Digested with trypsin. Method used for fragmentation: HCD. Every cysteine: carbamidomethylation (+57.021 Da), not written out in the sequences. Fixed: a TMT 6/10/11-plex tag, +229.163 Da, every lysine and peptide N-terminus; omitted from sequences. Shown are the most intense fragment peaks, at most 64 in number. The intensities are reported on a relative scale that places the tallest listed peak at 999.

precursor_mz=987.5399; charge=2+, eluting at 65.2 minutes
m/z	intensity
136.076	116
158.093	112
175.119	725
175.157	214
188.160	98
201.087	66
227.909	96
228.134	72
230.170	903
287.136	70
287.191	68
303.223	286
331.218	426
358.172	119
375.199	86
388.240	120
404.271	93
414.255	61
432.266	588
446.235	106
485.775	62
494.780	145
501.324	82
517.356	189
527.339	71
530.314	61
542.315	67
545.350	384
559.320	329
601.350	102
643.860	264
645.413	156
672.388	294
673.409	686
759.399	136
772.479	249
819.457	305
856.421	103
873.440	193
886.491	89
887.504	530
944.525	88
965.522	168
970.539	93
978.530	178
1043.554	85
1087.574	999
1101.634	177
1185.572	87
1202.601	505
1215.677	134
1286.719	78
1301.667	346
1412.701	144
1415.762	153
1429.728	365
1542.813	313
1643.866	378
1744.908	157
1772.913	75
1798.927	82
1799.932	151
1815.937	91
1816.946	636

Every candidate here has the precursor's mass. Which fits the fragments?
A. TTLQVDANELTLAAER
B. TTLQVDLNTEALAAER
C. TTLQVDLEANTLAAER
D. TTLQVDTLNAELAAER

D

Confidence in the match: 99%
Identified fragments:
y1-NH3 158.093
y1 175.119
int AE 201.087
int QV 228.134
whole tag 230.170
y2-NH3 287.136
a1 303.223
b1 331.218
y3-NH3 358.172
y3 375.199
a2 404.271
b2-H2O 414.255
b2 432.266
y4 446.235
a3 517.356
b3-H2O 527.339
b3 545.350
y5 559.320
a4 645.413
b4 673.409
y7 759.399
b5 772.479
y8-NH3 856.421
y8 873.440
b6 887.504
b7-H2O 970.539
precursor-H2O²⁺ 978.530
y10 1087.574
b8 1101.634
y11-NH3 1185.572
y11 1202.601
b9 1215.677
b10 1286.719
y12 1301.667
y13-NH3 1412.701
b11 1415.762
y13 1429.728
y14 1542.813
y15 1643.866